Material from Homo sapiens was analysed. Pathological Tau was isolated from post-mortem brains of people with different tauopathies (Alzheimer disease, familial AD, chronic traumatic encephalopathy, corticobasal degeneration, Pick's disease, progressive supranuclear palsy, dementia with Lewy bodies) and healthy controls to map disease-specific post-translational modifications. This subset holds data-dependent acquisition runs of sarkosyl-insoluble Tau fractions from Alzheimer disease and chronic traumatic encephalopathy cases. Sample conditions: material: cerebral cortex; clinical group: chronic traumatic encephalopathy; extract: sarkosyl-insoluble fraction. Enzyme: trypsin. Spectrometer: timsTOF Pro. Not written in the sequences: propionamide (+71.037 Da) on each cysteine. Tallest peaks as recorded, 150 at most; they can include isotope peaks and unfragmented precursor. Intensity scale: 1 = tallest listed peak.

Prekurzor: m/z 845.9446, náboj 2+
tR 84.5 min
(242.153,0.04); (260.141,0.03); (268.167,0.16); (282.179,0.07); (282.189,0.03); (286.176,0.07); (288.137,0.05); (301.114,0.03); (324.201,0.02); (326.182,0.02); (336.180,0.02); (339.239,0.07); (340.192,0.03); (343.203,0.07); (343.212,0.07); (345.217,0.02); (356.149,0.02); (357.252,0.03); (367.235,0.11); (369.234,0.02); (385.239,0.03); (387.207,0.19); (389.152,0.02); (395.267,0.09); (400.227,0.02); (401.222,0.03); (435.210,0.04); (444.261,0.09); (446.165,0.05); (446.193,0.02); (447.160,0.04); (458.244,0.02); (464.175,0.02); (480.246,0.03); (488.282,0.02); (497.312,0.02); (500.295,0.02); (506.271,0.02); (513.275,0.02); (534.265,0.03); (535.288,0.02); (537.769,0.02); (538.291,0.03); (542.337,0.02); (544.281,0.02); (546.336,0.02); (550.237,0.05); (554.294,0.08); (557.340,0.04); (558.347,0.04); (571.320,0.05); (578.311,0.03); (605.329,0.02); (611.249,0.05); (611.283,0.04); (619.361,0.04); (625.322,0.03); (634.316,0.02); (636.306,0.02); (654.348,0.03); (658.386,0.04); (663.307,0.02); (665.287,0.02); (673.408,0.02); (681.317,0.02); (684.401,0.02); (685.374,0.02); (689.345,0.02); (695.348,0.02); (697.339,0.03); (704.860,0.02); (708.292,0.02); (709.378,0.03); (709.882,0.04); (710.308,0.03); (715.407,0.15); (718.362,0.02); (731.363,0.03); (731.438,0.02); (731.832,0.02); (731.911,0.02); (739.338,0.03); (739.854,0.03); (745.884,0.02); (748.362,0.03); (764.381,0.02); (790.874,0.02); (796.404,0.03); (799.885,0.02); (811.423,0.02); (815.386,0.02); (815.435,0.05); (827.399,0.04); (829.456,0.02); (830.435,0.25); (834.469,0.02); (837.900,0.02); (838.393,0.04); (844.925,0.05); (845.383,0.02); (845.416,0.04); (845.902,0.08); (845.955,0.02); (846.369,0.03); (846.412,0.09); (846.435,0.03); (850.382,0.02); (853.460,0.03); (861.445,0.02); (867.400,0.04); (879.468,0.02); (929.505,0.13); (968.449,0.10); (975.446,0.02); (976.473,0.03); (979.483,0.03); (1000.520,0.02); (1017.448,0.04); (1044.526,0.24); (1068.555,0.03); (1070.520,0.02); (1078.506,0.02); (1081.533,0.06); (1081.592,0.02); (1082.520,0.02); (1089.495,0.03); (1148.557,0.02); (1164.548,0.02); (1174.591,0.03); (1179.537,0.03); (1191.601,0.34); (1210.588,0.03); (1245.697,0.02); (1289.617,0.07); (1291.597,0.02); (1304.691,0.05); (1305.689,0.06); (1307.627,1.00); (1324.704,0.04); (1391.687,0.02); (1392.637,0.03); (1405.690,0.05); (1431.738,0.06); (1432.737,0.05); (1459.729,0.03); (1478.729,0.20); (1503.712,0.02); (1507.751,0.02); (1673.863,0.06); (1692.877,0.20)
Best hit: VLCLFDVDGTLTPAR [near certain, 99%]
Modifications: only the fixed ones; Theoretical neutral mass: 1689.8760 Da; Error: -0.8 ppm; Explained intensity: 28%; Bonds covered: 12 of 14; Species: Homo sapiens
Assignments: 343.21 y3 +PAR, 444.26 y4 +T, 557.34 y5 +L, 658.39 y6 +T, 715.41 y7 +G, 830.44 y8 +D, 929.51 y9 +V, 1044.53 y10 +D, 1191.60 y11 +F, 1304.69 y12 +L, 1478.73 y13 +C, 739.85 y13(2+), 796.40 y14(2+) +L, 387.21 b3 +VLC, 500.30 b4 +L, 861.45 b7 +FDV, 976.47 b8 +D, 326.18 y3-17, 1174.59 y11-17, 731.36 y13-17(2+), 401.22 LCL internal, 1305.69 y12 isotope